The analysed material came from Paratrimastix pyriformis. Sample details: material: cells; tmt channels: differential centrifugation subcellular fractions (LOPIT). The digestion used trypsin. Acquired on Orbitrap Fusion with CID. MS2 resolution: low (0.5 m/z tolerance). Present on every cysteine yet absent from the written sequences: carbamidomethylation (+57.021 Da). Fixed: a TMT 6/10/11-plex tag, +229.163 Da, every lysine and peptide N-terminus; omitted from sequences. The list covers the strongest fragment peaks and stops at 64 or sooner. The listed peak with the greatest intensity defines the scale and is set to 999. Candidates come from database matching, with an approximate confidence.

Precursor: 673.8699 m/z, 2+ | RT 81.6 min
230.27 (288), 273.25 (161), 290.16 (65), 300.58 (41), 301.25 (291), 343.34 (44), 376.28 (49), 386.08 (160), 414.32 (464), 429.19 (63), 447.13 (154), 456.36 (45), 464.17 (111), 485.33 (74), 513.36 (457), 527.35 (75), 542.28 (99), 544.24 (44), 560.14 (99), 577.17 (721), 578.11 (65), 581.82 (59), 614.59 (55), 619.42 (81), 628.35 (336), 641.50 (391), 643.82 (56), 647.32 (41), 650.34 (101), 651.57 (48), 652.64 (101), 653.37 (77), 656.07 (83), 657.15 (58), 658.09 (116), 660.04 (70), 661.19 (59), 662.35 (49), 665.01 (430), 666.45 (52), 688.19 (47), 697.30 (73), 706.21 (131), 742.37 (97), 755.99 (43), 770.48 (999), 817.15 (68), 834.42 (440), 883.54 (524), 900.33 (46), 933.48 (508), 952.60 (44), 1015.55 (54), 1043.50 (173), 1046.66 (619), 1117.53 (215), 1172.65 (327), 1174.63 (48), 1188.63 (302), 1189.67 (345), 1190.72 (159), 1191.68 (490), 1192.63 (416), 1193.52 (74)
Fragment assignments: 464.17 [y3 +CER], 577.17 [y4 +L], 706.21 [y5 +E], 834.42 [y6 +Q], 933.48 [y7 +V], 1046.66 [y8 +L], 301.25 [b1 +A], 414.32 [b2 +L], 513.36 [b3 +V], 641.50 [b4 +Q], 770.48 [b5 +E], 883.54 [b6 +L], 1043.50 [b7 +C], 1172.65 [b8 +E], 447.13 [y3-NH3], 273.25 [a1], 485.33 [a3], 1015.55 [a7], 665.01 [parent-H2O++], 578.11 [y4 isotope]
Proposed sequence: ALVQELCER
Probability correct: 0.99
Also possible: none
Mods: only the fixed ones | Calculated monoisotopic mass: 1345.7227 Da | Error: +1.9 ppm | Intensity explained: 59% | Bonds covered: 8 of 8 | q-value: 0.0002 | Precursor neutral mass: 1345.725 Da